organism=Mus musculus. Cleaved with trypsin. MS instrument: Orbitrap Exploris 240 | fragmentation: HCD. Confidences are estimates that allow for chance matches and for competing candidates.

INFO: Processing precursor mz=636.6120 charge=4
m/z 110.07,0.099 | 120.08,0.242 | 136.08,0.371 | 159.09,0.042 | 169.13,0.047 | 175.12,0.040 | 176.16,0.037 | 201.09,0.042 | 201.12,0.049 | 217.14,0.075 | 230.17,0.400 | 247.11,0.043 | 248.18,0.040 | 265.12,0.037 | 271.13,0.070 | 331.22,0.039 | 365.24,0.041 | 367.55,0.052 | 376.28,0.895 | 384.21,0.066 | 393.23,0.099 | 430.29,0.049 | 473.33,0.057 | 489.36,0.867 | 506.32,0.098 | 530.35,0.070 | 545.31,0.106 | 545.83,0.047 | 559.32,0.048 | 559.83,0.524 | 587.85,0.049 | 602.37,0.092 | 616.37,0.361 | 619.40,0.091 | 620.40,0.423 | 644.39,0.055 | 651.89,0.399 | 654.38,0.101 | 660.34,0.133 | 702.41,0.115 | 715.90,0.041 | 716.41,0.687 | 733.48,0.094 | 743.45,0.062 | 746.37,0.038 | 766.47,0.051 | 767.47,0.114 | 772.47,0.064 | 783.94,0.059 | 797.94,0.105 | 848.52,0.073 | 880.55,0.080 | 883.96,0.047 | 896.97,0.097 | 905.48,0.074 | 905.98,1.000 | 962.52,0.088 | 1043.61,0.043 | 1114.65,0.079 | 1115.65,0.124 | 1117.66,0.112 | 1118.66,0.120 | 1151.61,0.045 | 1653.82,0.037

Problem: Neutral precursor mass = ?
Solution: M = (m/z − 1.00728) × 4 = 2542.419 Da.

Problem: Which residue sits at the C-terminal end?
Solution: K, lysine.

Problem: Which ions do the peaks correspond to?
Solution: 136.08 = imm. Y; 201.09 = internal-AE; 230.17 = intact tag; 247.11 = internal-YT-H2O; 265.12 = internal-YT; 331.22 = b1; 376.28 = y1; 430.29 = b2; 489.36 = y2; 545.31 = b3; 559.83 = b6²⁺; 616.37 = b7²⁺; 620.40 = y3; 651.89 = b8²⁺; 660.34 = b4; 716.41 = b9²⁺; 733.48 = y4; 797.94 = b10²⁺; 896.97 = b12-H2O²⁺; 905.98 = b12²⁺; 962.52 = b13²⁺

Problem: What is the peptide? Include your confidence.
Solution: [+229.1629]-TVDDTK[+229.1629]LAEYTDLMLK[+229.1629] - very high